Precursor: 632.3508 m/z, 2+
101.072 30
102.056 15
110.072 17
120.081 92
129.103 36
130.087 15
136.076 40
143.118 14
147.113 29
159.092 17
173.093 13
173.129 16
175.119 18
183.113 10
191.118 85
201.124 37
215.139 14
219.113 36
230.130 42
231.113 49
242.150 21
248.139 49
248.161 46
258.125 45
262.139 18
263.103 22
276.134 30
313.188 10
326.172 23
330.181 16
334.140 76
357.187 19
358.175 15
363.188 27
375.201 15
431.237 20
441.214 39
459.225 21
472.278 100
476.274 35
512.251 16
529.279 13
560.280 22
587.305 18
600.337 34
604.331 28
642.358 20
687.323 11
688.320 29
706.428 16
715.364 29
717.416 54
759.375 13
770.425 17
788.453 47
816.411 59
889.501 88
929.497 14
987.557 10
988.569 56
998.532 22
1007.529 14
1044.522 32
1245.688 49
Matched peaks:
y1 147.113
y2 248.161
y3 363.188
y4 476.274
y5 604.331
y6 717.416
y7 788.453
y8 889.501
y9 988.569
b2 276.134
b3 375.201
y1-H2O 129.103
y1-NH3 130.087
y5-NH3 587.305
b2-H2O 258.125
b3-NH3 358.175
b4-NH3 459.225
b5-H2O 529.279
b6-H2O 642.358
b7-H2O 770.425
b9-H2O 998.532
a1 101.072
a2 248.139
TA internal 173.093
VT-CO internal 173.129
VT-H2O internal 183.113
VT internal 201.124
LQ internal 242.150
ALQ internal 313.188
imm(F) 120.081
Possible sequences:
1. QFVTALQLDTK | 99%
Chemical formula: C57H94N14O18 | Error: -0.0 ppm | Intensity explained: 48% | Bonds covered: 9 of 10 | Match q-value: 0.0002 | Protein's organism: Streptomyces rimosus | Stretches of unproven order: Q1-F2

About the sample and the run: The specimen is from Streptomyces rimosus subsp. rimosus. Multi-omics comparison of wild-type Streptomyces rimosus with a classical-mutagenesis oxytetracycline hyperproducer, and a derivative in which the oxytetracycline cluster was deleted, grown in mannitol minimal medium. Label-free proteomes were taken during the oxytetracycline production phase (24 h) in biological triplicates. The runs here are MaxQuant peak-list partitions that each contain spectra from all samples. Sample details: material: cells. The enzyme used for digestion was trypsin. Tandem mass spectra were obtained on Q Exactive HF. These are deconvoluted peaks, so an ion of higher charge, the precursor included, can appear at its 1+ m/z.